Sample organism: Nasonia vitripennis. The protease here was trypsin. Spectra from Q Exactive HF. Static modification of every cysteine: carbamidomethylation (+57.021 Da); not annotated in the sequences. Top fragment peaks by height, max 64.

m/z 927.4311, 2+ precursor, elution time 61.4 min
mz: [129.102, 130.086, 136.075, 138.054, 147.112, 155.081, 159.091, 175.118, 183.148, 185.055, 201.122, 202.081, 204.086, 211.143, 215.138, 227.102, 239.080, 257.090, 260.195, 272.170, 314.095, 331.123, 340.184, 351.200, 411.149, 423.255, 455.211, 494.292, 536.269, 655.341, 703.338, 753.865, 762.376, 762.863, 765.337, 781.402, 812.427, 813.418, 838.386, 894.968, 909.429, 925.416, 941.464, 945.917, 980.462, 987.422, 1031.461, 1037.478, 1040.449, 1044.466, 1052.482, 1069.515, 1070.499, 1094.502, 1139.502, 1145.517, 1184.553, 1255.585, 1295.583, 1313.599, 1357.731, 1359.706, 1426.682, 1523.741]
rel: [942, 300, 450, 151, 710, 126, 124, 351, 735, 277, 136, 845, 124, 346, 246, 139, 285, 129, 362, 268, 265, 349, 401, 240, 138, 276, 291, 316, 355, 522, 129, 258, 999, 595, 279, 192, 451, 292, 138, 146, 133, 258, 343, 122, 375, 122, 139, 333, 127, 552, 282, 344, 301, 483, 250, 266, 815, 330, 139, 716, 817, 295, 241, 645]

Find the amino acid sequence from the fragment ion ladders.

The precursor is at m/z 927.4311, its charge is 2+, and its neutral mass is 1852.848 Da.

y series, read from the C-terminus, beginning at water plus a proton (19.018):
y1 147.112: +128.094 = K
y2 260.195: +113.083 = L/I
y3 423.255: +163.060 = Y
y4 494.292: +71.037 = A
y? 812.427: +318.135 = a gap that this step does not resolve
y? 941.464: +129.037 = E
y? 1069.515: +128.051 = Q
y? 1184.553: +115.038 = D
y? 1313.599: +129.046 = E
y? 1426.682: +113.083 = L/I
y? 1523.741: +97.059 = P
Step from the final y ion to the whole peptide (MH+): 330.11 = a gap that this step does not resolve

b series from the N-terminal end, starting value H+ (1.007):
b2 202.081: +201.074 = possibly N + S
b3 331.123: +129.042 = E

So far the sequence reads <201.074>EPLEDQE<318.135>AYLK, with masses in place of the unread parts. Leu and Ile weigh the same, so both are written L.

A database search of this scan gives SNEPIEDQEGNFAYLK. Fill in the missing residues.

201.074: SN, 201.075 by calculation
318.135: GNF, 318.133 by calculation
Peptide mass: 1852.848 Da (calculated).

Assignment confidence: 0.99
Fragment ions:
- 129.10: y1-H2O
- 130.09: y1-NH3
- 136.08: immonium Y
- 147.11: y1
- 183.15: internal PI-CO
- 185.06: b2-NH3
- 202.08: b2
- 211.14: internal PI
- 227.10: internal EP
- 260.20: y2
- 314.10: b3-NH3
- 331.12: b3
- 340.18: internal EPI
- 411.15: b4-NH3
- 423.26: y3
- 455.21: internal PIED
- 494.29: y4
- 753.87: y13-NH3 2+
- 762.38: y13 2+
- 812.43: y7
- 941.46: y8
- 1069.52: y9
- 1184.55: y10
- 1295.58: y11-H2O
- 1313.60: y11
- 1426.68: y12
- 1523.74: y13